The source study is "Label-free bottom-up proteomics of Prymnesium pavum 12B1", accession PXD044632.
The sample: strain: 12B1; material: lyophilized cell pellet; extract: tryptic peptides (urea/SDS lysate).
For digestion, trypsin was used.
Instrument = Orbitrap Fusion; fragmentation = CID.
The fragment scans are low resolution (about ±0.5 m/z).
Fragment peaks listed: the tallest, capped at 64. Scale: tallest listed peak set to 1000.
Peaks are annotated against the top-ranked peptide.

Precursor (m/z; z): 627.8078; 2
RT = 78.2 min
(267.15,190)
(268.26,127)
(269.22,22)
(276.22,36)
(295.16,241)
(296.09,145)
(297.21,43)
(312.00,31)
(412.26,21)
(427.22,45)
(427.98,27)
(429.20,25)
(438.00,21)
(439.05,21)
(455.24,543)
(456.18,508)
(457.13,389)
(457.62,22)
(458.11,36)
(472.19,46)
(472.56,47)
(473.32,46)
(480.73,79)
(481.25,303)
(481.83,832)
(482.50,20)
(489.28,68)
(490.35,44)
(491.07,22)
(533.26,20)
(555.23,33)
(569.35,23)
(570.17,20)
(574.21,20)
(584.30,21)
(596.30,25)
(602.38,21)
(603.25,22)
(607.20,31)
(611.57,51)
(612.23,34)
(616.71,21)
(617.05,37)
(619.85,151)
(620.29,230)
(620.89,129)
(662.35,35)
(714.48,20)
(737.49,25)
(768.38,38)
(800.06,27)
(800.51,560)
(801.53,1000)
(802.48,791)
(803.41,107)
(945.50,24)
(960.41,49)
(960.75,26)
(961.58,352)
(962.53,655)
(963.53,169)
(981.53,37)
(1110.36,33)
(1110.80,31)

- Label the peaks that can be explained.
    276.22 y2
  489.28 y4
  602.38 y5
  800.51 y7
  960.41 y8
  480.73 y8 2+
  295.16 b2
  455.24 b3
  584.30 y5-H2O
  267.15 a2
  427.22 a3

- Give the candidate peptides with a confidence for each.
  FFC(cam)PTINVEK
Reliability: secure, 98%

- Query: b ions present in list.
  b2 and b3.

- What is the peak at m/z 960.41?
  The ion y8 accounts for m/z 960.41: the last 8 residues (CPTINVEK), charge 1+.

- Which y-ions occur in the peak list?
  y2, y4, y5, y7 and y8.

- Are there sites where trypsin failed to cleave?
  Missed cleavages: none.